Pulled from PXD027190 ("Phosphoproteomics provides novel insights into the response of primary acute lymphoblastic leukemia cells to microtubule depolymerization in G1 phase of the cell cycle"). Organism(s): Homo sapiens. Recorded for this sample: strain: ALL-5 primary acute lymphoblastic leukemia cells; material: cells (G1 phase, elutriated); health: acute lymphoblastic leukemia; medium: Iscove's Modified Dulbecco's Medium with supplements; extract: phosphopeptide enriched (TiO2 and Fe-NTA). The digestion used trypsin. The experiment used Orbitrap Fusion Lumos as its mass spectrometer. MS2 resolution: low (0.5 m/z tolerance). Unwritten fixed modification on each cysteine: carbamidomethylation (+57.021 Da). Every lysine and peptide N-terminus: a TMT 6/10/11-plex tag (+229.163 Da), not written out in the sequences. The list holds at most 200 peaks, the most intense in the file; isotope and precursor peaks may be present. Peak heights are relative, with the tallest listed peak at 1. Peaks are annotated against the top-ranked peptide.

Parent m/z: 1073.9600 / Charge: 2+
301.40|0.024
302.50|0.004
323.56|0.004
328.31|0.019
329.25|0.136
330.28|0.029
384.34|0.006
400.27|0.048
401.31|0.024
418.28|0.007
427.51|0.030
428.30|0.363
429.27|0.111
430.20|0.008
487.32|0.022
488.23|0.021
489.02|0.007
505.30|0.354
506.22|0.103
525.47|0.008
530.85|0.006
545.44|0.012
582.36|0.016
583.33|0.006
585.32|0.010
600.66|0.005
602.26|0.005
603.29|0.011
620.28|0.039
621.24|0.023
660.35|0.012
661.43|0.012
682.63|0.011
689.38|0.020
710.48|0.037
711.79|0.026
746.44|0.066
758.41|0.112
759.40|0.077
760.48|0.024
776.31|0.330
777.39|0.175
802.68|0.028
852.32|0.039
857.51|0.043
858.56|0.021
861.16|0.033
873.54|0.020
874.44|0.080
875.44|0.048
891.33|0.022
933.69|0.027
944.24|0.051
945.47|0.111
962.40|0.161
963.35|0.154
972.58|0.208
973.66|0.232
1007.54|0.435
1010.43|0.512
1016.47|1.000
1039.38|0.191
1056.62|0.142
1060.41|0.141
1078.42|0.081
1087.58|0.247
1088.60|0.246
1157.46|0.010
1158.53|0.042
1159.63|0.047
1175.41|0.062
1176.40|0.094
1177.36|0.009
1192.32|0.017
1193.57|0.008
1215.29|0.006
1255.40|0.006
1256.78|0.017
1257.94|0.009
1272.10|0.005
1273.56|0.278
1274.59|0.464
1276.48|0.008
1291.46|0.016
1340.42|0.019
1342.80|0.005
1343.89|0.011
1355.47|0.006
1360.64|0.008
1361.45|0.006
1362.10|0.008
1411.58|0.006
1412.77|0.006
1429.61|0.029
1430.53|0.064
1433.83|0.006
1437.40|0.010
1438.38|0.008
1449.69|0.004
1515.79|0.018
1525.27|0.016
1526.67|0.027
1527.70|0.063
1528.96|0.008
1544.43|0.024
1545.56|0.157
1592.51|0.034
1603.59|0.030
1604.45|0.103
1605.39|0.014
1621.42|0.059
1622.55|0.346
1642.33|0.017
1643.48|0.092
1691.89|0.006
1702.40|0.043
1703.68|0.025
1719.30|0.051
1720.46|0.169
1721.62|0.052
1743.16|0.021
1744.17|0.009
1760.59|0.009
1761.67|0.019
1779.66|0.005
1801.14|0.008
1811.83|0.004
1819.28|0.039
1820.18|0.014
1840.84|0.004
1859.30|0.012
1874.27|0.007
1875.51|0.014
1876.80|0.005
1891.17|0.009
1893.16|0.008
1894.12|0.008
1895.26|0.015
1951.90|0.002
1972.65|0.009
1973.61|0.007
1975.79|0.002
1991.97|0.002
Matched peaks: y4 = 505.30, y5 = 620.28, y7 = 874.44, y9 = 1060.41, y10 = 1175.41, y14 = 1622.55, b1 = 329.25, b2 = 428.30, b5 = 710.48, b6 = 857.51, b7 = 972.58, b8 = 1087.58, b9 = 1158.53, b10 = 1273.56, b12 = 1527.70, y4-H2O = 487.32, y7-H3PO4 = 776.31, y8-H3PO4 = 891.33, y9-H3PO4 = 962.40, b12-H3PO4 = 1429.61, a1 = 301.40, b2 isotope = 429.27, y4 isotope = 506.22, y7-H3PO4 isotope = 777.39, b6 isotope = 858.56, y7 isotope = 875.44
ID: VVPGQFDDADSS(ph)DSENR
Reliability: 50%
Lower-ranked matches: VVPGQFDDADS(ph)SDSENR, 45%
Measured neutral mass: 2145.905 Da